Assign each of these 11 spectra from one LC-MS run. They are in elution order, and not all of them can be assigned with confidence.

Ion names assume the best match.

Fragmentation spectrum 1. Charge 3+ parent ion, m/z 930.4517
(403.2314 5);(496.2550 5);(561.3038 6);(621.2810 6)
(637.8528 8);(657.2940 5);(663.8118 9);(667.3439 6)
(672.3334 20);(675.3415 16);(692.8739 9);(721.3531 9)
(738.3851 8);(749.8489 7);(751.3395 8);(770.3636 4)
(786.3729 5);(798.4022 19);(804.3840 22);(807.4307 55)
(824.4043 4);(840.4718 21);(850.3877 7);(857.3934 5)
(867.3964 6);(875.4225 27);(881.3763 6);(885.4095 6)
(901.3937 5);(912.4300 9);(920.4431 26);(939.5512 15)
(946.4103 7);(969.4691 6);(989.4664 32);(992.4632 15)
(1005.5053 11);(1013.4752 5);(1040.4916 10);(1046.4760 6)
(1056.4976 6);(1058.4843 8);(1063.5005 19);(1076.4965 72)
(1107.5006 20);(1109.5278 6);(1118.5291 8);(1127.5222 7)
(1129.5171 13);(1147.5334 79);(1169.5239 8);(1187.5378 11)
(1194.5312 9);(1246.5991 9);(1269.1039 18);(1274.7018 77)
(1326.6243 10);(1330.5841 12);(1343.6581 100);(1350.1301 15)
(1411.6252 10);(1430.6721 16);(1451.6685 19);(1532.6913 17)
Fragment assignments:
403.2314 y5
561.3038 y7 +SA
675.3415 y8 +N
804.3840 y9 +E
875.4225 y10 +A
989.4664 y11 +N
1076.4965 y12 +S
1147.5334 y13 +A
1246.5991 y14 +V
1343.6581 y15 +P
672.3334 y15 2+
1430.6721 y16 +S
667.3439 b7
738.3851 b8 +A
786.3729 y9-H2O
1058.4843 y12-H2O
1129.5171 y13-H2O
1326.6243 y15-NH3
663.8118 y15-NH3 2+
721.3531 b8-NH3
496.2550 internal-PAANAA
What it could be: {"IEPAANAATSGASAGSSPVASNAENSAGGAAK selected as M+3": "very likely"}
Calculated monoisotopic mass: 2785.3115 Da
Taxon: Toxoplasma gondii

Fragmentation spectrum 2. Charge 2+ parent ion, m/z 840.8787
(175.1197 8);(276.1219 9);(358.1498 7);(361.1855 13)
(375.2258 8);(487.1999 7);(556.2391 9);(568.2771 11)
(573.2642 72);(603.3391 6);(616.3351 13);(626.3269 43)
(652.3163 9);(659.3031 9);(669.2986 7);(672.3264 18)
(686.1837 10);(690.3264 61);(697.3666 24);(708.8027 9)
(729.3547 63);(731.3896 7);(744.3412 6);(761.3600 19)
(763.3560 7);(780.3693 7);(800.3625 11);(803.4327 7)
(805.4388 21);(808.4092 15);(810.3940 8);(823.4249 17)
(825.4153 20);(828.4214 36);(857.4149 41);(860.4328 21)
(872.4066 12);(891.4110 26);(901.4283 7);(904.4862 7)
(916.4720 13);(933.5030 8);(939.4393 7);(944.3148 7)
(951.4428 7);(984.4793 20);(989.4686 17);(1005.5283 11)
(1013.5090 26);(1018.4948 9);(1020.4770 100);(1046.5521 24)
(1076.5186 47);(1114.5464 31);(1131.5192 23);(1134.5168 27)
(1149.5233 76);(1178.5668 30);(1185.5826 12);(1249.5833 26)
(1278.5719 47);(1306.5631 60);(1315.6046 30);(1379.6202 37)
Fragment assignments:
175.1197 y1 +R
361.1855 y3 +AD
573.2642 y5 +PD
672.3264 y6 +V
729.3547 y7 +G
857.4149 y8 +Q
1020.4770 y9 +Y
1149.5233 y10 +E
1278.5719 y11 +E
1379.6202 y12 +T
556.2391 y5-NH3
1131.5192 y10-H2O
What it could be: {"GLETEEYQGVPDADR selected as M+2": "very likely"}
Calculated monoisotopic mass: 1677.7482 Da
Taxon: Toxoplasma gondii

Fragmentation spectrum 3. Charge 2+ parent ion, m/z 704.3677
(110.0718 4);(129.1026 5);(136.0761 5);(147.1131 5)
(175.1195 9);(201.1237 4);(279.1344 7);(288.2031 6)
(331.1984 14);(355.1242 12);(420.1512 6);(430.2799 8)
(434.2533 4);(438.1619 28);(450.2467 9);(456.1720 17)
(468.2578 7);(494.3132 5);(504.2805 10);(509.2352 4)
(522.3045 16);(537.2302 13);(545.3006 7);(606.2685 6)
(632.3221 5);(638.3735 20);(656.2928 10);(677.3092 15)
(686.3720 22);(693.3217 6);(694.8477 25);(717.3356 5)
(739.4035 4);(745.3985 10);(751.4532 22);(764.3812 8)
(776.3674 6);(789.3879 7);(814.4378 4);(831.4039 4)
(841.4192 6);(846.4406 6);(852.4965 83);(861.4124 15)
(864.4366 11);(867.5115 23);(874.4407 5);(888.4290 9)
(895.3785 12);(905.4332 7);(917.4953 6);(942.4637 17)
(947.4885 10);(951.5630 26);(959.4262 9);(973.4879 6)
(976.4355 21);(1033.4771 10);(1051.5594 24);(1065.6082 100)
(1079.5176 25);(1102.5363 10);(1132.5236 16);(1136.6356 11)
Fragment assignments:
175.1195 y1 +R
430.2799 y4 +GVV
545.3006 y5 +D
789.3879 y7 +ED
973.4879 y9 +AL
1102.5363 y10 +E
861.4124 b7
976.4355 b8 +D
1033.4771 b9 +G
1132.5236 b10 +V
959.4262 b8-NH3
694.8477 p-NH3 2+
What it could be: {"RFEALEDDGVVR selected as M+2": "very likely"}
Calculated monoisotopic mass: 1404.6997 Da

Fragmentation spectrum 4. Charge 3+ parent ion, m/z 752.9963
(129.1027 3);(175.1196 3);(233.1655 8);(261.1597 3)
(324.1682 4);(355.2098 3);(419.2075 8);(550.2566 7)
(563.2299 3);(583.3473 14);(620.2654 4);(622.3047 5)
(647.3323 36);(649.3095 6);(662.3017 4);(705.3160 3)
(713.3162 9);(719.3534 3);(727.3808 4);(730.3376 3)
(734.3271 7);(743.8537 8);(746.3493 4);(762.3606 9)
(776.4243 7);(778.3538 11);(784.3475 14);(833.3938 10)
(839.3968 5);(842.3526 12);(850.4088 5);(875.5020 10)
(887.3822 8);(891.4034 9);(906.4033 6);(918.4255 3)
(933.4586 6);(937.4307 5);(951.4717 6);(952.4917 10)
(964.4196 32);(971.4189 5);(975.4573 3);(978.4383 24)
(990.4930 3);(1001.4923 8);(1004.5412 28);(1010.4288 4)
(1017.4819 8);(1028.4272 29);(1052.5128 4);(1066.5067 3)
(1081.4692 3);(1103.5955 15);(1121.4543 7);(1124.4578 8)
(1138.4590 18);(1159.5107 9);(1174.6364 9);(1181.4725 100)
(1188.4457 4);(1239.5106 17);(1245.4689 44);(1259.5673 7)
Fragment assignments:
175.1196 y1 +R
647.3323 y5
324.1682 y5 2+
762.3606 y6 +D
891.4034 y7 +E
978.4383 y8 +S
1138.4590 y9 +C(cam)
1239.5106 y10 +T
620.2654 y10 2+
705.3160 y12 2+ +GL
784.3475 y14 2+ +GT
1121.4543 y9-NH3
887.3822 b9-H2O
What it could be: {"C(pyrocam)KDGFVGTGLTC(cam)SEDPC(cam)SKR": "long shot"}

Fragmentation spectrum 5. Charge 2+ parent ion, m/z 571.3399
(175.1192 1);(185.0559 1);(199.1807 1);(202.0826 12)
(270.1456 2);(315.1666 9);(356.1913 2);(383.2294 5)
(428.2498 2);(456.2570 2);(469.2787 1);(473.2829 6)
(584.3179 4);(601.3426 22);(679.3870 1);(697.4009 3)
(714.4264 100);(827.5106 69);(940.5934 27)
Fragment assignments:
175.1192 y1 +R
473.2829 y4 +NIA
601.3426 y5 +Q
714.4264 y6 +L
827.5106 y7 +I
940.5934 y8 +L
202.0826 b2 +SN
315.1666 b3 +L
428.2498 b4 +I
456.2570 y4-NH3
584.3179 y5-NH3
697.4009 y6-NH3
185.0559 b2-NH3
356.1913 internal-LQN
469.2787 internal-ILQN
What it could be: {"SNLILQNIAR": "near certain"}
Calculated monoisotopic mass: 1140.6615 Da
Taxon: Toxoplasma gondii

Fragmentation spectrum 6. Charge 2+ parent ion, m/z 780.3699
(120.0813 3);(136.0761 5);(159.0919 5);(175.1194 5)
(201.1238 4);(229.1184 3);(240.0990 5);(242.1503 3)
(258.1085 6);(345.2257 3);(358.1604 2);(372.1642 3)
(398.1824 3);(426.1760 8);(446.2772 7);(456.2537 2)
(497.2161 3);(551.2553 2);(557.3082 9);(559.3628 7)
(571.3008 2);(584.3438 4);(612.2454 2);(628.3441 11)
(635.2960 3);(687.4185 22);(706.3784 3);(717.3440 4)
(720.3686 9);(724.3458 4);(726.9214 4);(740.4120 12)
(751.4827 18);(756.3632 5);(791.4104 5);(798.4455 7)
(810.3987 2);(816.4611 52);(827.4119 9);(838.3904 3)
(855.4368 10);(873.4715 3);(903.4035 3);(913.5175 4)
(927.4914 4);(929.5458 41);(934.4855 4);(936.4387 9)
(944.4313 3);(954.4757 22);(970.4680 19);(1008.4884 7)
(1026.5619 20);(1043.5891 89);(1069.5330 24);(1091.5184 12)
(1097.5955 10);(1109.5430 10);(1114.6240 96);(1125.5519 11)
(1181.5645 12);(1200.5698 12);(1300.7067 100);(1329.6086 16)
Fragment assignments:
175.1194 y1 +R
740.4120 y6
855.4368 y7 +D
970.4680 y8 +D
1069.5330 y9 +V
1200.5698 y10 +M
1329.6086 y11 +E
229.1184 b2 +VE
358.1604 b3 +E
201.1238 a2
120.0813 imm F
136.0761 imm Y
What it could be: {"VEEMVDDFIYAAR selected as M+2": "very likely"}
Calculated monoisotopic mass: 1556.7181 Da

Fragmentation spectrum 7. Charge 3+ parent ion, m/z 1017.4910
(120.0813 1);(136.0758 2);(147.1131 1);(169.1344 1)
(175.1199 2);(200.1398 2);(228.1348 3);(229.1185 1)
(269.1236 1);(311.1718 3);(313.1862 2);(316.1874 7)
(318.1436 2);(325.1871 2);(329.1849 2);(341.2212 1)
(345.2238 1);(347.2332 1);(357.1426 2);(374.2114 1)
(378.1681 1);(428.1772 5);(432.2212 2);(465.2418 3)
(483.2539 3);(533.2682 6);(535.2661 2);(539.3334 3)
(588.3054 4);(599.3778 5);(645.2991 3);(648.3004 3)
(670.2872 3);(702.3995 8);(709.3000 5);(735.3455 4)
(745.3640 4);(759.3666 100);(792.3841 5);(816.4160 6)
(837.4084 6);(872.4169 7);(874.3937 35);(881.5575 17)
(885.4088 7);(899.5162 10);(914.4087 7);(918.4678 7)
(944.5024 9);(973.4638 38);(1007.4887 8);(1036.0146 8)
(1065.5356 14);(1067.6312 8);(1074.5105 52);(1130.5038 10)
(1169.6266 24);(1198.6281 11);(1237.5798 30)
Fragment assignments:
175.1199 y1 +R
432.2212 y4 +GAE
533.2682 y5 +T
759.3666 y7 +PE
874.3937 y8 +D
973.4638 y9 +V
1074.5105 y10 +T
1237.5798 y11 +Y
228.1348 b2 +NL
329.1849 b3 +T
311.1718 b3-H2O
648.3004 b6-H2O
200.1398 a2
229.1185 internal-VE
374.2114 internal-PLY
378.1681 internal-YVD
588.3054 internal-PLYVD
136.0758 imm Y
What it could be: {"NLTYSSPLYVDVEQTTYTVDPETGAER selected as M+2": "very likely"}
Calculated monoisotopic mass: 3047.4248 Da
Taxon: Toxoplasma gondii

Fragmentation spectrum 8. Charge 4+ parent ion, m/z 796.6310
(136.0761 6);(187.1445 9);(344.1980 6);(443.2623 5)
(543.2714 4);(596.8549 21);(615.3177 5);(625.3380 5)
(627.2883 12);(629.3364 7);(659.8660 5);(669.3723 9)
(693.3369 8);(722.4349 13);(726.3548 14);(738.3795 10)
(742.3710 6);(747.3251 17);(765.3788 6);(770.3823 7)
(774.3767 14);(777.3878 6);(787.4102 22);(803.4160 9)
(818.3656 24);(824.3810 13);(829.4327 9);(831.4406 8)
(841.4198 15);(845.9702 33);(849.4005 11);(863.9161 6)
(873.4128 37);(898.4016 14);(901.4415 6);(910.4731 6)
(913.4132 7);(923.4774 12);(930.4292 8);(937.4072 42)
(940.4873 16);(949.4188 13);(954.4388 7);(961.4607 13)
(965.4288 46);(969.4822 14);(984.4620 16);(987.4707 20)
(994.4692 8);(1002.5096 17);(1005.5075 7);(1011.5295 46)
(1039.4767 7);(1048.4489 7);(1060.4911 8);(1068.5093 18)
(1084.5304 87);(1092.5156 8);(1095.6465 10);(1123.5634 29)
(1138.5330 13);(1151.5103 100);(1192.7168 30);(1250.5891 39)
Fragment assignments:
937.4072 y8
770.3823 b7
841.4198 b8 +A
940.4873 b9 +V
1011.5295 b10 +A
738.3795 b14 2+
873.4128 y8-CH4SO
1048.4489 y9-NH3
1138.5330 y10-CH4SO
615.3177 b6-H2O
187.1445 a2
136.0761 imm Y
What it could be: {"TIDFVGHAVALYTSDDYLHQPMGQTM(ox)EK": "toss-up", "TIDFVGHAVALYTSDDYLHQPM(ox)GQTMEK": "long shot"}
The doubt is over which residue is modified.
Taxon: Toxoplasma gondii

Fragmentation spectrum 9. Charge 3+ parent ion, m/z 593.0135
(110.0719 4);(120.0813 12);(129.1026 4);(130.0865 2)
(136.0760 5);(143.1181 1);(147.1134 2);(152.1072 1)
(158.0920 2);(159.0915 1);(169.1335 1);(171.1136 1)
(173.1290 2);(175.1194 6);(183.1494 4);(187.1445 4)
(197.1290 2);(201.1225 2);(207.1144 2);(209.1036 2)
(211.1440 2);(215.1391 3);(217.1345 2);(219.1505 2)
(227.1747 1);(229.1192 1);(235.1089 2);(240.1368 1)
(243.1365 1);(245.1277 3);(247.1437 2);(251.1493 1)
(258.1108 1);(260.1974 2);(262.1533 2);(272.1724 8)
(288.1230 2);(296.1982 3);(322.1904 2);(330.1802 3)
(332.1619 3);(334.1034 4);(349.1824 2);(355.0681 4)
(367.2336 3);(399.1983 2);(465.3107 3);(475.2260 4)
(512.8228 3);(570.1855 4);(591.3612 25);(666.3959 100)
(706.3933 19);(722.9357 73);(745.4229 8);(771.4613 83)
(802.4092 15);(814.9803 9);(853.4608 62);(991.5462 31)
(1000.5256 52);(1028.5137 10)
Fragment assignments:
175.1194 y1 +R
262.1533 y2 +S
349.1824 y3 +S
991.5462 y9
666.3959 y12 2+ +ALR
722.9357 y13 2+ +I
771.4613 y14 2+ +P
814.9803 y15 2+ +S
235.1089 b2 +FS
332.1619 b3 +P
591.3612 b11 2+
158.0920 y1-NH3
245.1277 y2-NH3
207.1144 a2
173.1290 internal-SL-CO
183.1494 internal-PI-CO
201.1225 internal-SL
211.1440 internal-PI
219.1505 internal-VF-CO
247.1437 internal-VF
120.0813 imm F
What it could be: {"FSPIALRPSLVFVSSR selected as M+1": "near certain"}
Calculated monoisotopic mass: 1775.0094 Da

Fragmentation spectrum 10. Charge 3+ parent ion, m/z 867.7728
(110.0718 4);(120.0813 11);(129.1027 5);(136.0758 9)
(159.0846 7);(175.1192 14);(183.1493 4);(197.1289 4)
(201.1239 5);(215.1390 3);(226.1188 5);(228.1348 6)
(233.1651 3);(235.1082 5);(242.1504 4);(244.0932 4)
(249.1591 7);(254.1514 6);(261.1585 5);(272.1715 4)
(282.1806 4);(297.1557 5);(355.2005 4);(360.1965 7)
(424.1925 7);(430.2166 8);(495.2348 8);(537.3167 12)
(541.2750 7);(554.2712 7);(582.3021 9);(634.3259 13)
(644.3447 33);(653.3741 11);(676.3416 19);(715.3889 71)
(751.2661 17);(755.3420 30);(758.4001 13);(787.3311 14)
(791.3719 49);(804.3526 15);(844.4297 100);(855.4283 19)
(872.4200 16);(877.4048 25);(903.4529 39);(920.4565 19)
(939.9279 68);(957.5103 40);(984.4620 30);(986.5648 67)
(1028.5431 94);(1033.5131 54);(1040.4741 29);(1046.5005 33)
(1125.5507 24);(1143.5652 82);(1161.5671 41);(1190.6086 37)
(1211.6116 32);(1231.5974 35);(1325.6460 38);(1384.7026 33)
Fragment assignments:
175.1192 y1 +R
676.3416 y5
791.3719 y6 +D
1033.5131 y8 +EL
1161.5671 y9 +Q
855.4283 b8
984.4620 b9 +E
1211.6116 b11 +QV
1325.6460 b12 +N
1143.5652 y9-H2O
254.1514 b3-H2O
110.0718 imm H
120.0813 imm F
What it could be: {"ATVALFDHEQVNLQELDLC(cam)IDR selected as M+2": "very likely"}
Calculated monoisotopic mass: 2598.2748 Da
Taxon: Toxoplasma gondii

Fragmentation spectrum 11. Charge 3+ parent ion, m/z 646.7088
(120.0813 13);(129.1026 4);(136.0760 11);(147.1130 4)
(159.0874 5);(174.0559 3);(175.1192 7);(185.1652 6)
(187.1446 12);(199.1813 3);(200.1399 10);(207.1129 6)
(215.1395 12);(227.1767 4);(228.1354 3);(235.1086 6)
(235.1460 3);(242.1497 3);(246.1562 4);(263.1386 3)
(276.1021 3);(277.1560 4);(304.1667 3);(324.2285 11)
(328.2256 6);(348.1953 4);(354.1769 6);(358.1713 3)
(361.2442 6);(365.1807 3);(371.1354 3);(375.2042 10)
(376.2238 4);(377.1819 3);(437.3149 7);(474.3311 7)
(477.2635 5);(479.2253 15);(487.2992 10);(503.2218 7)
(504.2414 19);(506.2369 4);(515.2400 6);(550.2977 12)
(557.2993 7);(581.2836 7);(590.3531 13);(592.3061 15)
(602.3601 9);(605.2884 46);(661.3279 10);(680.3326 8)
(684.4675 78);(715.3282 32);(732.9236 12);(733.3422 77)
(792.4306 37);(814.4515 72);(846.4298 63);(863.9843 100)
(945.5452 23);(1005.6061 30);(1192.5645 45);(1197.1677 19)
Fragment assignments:
147.1130 y1 +K
361.2442 y3 +LT
474.3311 y4 +L
684.4675 y6 +PL
1005.6061 y9 +SAY
215.1395 b2 +TL
328.2256 b3 +I
590.3531 b5 +YV
129.1026 y1-H2O
187.1446 a2
136.0760 imm Y
What it could be: {"TLIYVAEAASAYPLLLTK selected as M+1": "very likely"}
Calculated monoisotopic mass: 1936.0921 Da
Taxon: Toxoplasma gondii

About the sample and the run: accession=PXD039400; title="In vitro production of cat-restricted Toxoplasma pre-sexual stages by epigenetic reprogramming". Species listed for the study: Homo sapiens and Toxoplasma gondii RH. Recorded for this sample: strain: RH AP2XII-1 mAID / AP2XI-2 mAID; material: infected human foreskin fibroblast cells; genotype: AP2XII-1 and AP2XI-2 conditional double knockdown (auxin-inducible degron); treatment: indole-3-acetic acid (AP2 depletion); time: 48 h; medium: DMEM with 10% fetal bovine serum. The protein sample was treated with trypsin for digestion. Data acquired on Q Exactive HF.